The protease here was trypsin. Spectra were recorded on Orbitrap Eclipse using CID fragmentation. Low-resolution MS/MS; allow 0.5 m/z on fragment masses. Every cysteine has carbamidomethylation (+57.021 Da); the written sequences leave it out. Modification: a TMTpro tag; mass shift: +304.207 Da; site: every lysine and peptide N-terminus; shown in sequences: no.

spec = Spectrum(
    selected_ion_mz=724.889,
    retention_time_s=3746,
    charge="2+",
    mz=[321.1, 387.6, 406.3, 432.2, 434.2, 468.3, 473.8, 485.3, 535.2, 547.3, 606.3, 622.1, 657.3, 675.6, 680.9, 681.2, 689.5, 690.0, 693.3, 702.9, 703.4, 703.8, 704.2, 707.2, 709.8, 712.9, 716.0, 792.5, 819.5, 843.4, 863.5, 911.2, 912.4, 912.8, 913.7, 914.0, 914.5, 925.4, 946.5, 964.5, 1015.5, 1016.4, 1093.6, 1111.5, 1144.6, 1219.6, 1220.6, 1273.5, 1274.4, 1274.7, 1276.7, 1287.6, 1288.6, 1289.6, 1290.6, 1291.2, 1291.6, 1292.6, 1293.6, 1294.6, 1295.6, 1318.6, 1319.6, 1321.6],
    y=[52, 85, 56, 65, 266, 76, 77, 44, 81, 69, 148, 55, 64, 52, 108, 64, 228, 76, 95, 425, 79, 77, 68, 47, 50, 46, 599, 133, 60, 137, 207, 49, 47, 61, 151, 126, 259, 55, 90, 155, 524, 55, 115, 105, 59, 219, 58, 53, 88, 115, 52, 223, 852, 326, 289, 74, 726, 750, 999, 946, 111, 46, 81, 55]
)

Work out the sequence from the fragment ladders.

The precursor has m/z 724.889 and charge 2+, which gives a neutral mass of 1447.763 Da.

The y series goes from the C-terminus, and its starting value is water plus a proton (19.018):
y ion 485.3: +466.3 = an unassigned stretch
y ion 657.3: +172.0 = maybe A + T, or D + G; order not shown
y ion 843.4: +186.1 = maybe W, or A + D, or E + G, or S + V; order not shown
y ion 914.5: +71.1 = A
y ion 1015.5: +101.0 = T
Taking the last y ion from MH+ leaves 433.3 = E with the terminal +304.21

Beginning at a proton (1.007), read the b ions from the N-terminus:
b1 434.2: +433.2 = E with the terminal +304.21
b2 535.2: +101.0 = T
b3 606.3: +71.1 = A
b4 693.3: +87.0 = S
b5 792.5: +99.2 = V
b6 863.5: +71.0 = A
b7 964.5: +101.0 = T
b8 1111.5: +147.0 = F
b9 1274.7: +163.2 = Y
Between the last b ion and the whole peptide (MH+ - H2O): 156.1 = R

Match = ETASVATFYR, mass (calc.) = 1447.763 Da.

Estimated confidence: confident, 99%
Peak annotations:
mz,ion
485.3,y3
657.3,y5
843.4,y7
914.5,y8
1015.5,y9
434.2,b1
535.2,b2
606.3,b3
693.3,b4
792.5,b5
863.5,b6
964.5,b7
1111.5,b8
1274.7,b9
321.1,y2-NH3
468.3,y3-NH3
946.5,b7-H2O
1093.6,b8-H2O
406.3,a1
716.0,precursor-H2O++
1016.4,y9 iso1